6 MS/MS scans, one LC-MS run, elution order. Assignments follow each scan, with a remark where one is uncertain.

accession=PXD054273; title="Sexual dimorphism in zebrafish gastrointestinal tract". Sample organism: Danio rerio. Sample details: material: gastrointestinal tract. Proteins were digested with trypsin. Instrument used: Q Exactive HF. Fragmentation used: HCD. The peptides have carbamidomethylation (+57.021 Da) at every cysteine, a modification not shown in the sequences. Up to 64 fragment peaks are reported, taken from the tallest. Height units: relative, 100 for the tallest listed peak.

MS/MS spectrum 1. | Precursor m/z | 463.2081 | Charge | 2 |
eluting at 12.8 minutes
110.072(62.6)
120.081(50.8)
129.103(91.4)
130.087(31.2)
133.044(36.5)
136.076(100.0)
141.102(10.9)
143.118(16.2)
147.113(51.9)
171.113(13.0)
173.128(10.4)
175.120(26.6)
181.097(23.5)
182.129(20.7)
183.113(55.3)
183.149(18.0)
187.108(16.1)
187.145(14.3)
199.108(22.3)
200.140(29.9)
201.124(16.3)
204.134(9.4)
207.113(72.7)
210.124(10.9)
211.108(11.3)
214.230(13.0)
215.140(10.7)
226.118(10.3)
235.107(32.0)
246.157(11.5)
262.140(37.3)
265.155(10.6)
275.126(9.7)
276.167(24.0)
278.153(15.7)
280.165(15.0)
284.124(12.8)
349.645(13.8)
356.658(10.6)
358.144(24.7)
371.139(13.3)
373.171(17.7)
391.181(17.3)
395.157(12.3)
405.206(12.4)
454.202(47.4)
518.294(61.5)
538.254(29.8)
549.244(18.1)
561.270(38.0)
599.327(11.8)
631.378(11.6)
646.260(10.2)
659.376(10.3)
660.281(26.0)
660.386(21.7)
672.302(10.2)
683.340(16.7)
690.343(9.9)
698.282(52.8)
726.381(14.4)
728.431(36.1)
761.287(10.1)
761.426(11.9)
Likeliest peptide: QVCFEDK
Conf.: 95%
Assigned peaks: 120.081 [immonium F], 129.103 [y1-H2O+], 130.087 [y1-NH3+], 133.044 [immonium C(cam)], 147.113 [y1+], 200.140 [a2+], 210.124 [b2-H2O+], 211.108 [b2-NH3+], 262.140 [y2+], 349.645 [y5++], 371.139 [b3-NH3+], 373.171 [y3-H2O+], 391.181 [y3+], 454.202 [p-H2O++], 538.254 [y4+], 646.260 [b5-H2O+], 698.282 [y5+], 761.287 [b6-H2O+]

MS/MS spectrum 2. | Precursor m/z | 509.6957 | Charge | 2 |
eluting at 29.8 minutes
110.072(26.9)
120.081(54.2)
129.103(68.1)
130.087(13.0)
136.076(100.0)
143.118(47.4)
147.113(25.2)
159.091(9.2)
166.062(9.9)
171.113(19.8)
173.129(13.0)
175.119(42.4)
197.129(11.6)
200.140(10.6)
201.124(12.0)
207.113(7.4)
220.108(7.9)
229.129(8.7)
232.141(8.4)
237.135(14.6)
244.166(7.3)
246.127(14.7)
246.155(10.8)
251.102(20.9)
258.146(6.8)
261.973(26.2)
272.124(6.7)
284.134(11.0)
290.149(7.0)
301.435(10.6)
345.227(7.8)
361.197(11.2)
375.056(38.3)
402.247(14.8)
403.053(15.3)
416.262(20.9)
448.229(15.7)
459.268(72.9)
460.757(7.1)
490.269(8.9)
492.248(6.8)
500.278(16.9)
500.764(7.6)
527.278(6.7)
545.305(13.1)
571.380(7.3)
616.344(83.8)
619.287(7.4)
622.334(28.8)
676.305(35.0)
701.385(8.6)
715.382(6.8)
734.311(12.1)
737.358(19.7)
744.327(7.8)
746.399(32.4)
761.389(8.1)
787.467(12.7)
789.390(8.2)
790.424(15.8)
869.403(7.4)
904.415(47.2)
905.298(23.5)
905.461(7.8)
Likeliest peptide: no peptide assigned

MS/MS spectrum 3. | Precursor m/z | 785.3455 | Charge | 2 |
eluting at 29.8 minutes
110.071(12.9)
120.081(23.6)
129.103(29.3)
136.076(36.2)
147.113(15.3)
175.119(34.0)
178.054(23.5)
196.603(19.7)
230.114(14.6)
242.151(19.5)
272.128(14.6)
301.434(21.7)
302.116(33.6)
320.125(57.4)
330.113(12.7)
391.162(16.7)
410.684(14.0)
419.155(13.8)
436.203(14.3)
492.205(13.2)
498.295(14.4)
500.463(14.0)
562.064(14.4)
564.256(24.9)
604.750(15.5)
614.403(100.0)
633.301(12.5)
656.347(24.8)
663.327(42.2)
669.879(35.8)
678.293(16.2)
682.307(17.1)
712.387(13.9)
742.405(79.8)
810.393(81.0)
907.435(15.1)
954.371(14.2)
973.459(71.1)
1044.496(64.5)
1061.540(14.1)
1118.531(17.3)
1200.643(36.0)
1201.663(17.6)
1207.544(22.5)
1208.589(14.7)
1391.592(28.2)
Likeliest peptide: no reliable match

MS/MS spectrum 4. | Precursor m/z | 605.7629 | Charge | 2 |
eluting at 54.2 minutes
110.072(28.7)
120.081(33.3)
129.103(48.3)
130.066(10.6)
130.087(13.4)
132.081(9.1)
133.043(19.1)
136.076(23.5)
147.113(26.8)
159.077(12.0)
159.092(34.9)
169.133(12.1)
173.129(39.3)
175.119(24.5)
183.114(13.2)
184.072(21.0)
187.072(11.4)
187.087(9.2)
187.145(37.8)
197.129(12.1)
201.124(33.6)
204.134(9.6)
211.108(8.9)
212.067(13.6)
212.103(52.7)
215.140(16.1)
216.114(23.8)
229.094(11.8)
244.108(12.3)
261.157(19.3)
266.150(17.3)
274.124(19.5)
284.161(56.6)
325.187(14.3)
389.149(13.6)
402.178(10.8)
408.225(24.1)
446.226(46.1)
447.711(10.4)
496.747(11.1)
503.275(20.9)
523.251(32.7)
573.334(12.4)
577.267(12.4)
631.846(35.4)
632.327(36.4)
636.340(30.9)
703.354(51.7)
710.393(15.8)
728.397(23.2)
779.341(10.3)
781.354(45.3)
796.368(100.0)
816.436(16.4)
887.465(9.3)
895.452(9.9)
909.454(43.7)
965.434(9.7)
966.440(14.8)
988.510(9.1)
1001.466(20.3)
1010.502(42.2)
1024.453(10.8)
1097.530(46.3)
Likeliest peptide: unassigned
A peptide near this m/z would explain some peaks: LSTLCIDFNK/2 at m/z 605.81, with 147.113 [y1+], 201.124 [b2+], 261.157 [y2+], 408.225 [y3+], 523.251 [y4+], 636.340 [y5+], 796.368 [y6+], 909.454 [y7+], 1010.502 [y8+], 1097.530 [y9+]

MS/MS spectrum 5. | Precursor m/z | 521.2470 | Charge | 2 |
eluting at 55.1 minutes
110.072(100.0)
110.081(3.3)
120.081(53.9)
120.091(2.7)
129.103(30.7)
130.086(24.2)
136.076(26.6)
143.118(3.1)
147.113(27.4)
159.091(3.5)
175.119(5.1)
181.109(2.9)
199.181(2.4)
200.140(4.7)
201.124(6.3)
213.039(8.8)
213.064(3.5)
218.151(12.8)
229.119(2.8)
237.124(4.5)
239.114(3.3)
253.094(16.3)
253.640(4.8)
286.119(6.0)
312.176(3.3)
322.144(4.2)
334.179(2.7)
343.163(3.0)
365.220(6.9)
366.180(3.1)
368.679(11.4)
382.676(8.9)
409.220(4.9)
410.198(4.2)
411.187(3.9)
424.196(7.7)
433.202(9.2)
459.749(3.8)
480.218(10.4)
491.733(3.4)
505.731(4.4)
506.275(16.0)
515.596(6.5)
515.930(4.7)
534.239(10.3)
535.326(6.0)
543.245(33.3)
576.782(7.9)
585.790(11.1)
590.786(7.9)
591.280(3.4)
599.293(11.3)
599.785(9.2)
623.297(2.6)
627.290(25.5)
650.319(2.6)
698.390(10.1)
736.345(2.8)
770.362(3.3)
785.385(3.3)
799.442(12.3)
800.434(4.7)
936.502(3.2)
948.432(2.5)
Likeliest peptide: no peptide assigned
A peptide near this m/z would explain some peaks: HDLNFHTYGLFAK/3 at m/z 521.60, with 147.113 [y1+], 218.151 [y2+], 253.094 [b2+], 365.220 [y3+], 366.180 [b3+], 480.218 [b4+], 535.326 [y5+], 627.290 [b5+], 698.390 [y6+]

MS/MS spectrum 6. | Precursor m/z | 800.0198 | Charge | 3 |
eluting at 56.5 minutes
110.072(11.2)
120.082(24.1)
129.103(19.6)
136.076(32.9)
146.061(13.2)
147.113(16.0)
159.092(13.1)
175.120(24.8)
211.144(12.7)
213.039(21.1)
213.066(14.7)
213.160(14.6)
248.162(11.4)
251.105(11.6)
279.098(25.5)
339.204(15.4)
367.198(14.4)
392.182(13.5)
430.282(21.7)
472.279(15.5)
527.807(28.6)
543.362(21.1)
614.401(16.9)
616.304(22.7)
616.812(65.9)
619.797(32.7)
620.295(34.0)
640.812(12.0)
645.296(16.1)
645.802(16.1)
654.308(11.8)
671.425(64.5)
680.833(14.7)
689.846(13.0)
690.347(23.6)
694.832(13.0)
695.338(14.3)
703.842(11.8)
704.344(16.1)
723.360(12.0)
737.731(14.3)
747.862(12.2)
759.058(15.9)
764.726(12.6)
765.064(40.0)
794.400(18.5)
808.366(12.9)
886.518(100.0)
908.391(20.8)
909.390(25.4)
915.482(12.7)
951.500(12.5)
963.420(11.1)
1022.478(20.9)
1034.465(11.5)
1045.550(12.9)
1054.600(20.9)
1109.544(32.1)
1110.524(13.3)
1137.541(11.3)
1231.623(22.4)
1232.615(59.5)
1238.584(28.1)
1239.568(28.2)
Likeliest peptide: unidentified